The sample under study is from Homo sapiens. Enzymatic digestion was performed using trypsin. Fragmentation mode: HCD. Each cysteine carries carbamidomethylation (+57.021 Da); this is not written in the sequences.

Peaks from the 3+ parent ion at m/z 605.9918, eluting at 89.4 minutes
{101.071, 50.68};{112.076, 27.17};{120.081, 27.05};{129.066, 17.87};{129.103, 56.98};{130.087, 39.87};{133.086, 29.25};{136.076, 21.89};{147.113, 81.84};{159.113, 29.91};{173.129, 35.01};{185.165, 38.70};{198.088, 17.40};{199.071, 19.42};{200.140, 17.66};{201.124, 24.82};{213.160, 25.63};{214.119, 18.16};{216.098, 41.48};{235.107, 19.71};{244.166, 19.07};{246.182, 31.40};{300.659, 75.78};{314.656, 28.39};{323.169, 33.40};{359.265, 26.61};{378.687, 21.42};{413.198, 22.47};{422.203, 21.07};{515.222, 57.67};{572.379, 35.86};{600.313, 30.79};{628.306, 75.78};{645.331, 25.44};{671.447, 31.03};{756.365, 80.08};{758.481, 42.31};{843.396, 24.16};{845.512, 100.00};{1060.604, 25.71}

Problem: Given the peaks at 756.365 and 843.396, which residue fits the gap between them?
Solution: Gap: 87.031 | Match: serine (S) | Residue mass: 87.032

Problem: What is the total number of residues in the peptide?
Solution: The peptide is 16 residues long.

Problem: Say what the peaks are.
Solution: y1 at 147.113, y2 at 246.182, y3 at 359.265, y5 at 572.379, y6 at 671.447, y7 at 758.481, y8 at 845.512, y10 at 1060.604, b4 at 515.222, b5 at 628.306, b5^2 at 314.656, b6 at 756.365, b6^2 at 378.687, b7 at 843.396, b7^2 at 422.203, y1-H2O at 129.103, y1-NH3 at 130.087, b7-H2O^2 at 413.198, precursor-NH3^3 at 600.313, int(VI-CO) at 185.165, int(QS-H2O) at 198.088, int(VI) at 213.160, int(VN) at 214.119, int(QS) at 216.098, Imm-Q at 101.071

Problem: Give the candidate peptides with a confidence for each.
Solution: DERNLQSQSSVNVIVK (confident)

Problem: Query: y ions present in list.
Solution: y1, y2, y3, y5, y6, y7, y8 and y10.

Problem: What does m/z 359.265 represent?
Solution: The signal at m/z 359.265 is annotated y3: the last 3 residues (IVK), charge 1+.

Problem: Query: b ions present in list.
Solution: b4, b5, b6 and b7.